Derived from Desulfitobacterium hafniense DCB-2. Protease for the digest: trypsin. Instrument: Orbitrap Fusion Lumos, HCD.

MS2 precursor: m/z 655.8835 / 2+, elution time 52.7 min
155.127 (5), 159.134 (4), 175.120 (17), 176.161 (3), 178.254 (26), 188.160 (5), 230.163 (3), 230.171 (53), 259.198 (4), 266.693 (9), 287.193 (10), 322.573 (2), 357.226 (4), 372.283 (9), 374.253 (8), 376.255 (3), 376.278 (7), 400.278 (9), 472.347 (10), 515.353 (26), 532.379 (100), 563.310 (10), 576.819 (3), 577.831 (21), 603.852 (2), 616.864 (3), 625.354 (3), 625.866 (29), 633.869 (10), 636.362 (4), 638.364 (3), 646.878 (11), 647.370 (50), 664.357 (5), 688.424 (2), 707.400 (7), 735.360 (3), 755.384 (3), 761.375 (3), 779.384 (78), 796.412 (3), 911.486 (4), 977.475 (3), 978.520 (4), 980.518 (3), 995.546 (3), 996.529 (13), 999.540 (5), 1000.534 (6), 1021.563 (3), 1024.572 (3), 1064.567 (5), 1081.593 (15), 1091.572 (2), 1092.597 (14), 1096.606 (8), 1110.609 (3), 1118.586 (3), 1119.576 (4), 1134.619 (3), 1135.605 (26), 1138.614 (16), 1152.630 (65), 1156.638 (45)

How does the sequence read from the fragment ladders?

For precursor m/z 655.8835 and charge 2+: neutral mass 1309.752 Da.

Starting from water plus a proton (19.018), the y series reads from the C-terminus:
y1 175.120: +156.102 = R
y2 532.379: +357.259 = K(+229.16)
y(n) 911.486: +379.107 = unidentified residues
y(n) 1024.572: +113.086 = L/I
Subtract the last y ion from the whole peptide (MH+): 286.19 = G with the terminal +229.16

b series, reading in from the N-terminus, initial value a proton (1.007):
b1 287.193: +286.186 = G with the terminal +229.16
b2 400.278: +113.085 = L/I
b3 563.310: +163.032 = M(+31.99)
b4 664.357: +101.047 = T
b5 779.384: +115.027 = D
Going from the last b ion to the whole peptide (MH+ minus water): 513.37 = a gap that could be K(+229.16) + R

Matched to [TMT6plex]-GLM[Dioxidation]TDK[TMT6plex]R, 1309.743 Da calc. Caveat: nothing in these steps tells L from I.

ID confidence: good
Peak labels: 175.120 y1, 230.171 intact tag, 259.198 a1, 287.193 b1, 372.283 a2, 400.278 b2, 515.353 y2-NH3, 532.379 y2, 563.310 b3, 636.362 a4, 646.878 p-H2O(2+), 647.370 p-NH3(2+), 664.357 b4, 761.375 b5-H2O, 779.384 b5, 911.486 y5, 1024.572 y6